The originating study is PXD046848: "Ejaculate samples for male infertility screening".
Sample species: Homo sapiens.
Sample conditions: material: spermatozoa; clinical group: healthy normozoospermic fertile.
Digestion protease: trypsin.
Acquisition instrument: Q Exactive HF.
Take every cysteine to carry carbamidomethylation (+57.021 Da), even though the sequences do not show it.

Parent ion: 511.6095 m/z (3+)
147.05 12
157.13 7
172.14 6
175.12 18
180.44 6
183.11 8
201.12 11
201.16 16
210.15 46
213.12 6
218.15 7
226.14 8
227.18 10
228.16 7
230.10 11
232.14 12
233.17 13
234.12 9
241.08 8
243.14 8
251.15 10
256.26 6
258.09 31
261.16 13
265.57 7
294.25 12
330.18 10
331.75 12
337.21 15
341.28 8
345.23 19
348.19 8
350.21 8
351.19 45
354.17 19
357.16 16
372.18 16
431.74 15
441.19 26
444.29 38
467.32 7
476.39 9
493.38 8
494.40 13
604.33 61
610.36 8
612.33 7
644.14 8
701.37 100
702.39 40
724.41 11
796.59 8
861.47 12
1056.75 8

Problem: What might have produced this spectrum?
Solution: EELFLSIPCVLGR
Chance of being right: 0.99
Alternatives: none

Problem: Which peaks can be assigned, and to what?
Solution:
y1: 175.12
int LS-H2O: 183.11
int LS: 201.12
y2: 232.14
int LF-CO: 233.17
b2-H2O: 241.08
int PC: 258.09
int LF: 261.16
int FLS-H2O: 330.18
y3: 345.23
int FLS: 348.19
y6++: 351.19
b3-H2O: 354.17
b3: 372.18
y4: 444.29
y5: 604.33
y6: 701.37
y12++: 702.39

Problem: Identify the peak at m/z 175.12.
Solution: At m/z 175.12 the ion is y1, which denotes the last residue (R), charge 1+.

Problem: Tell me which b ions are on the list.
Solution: b3.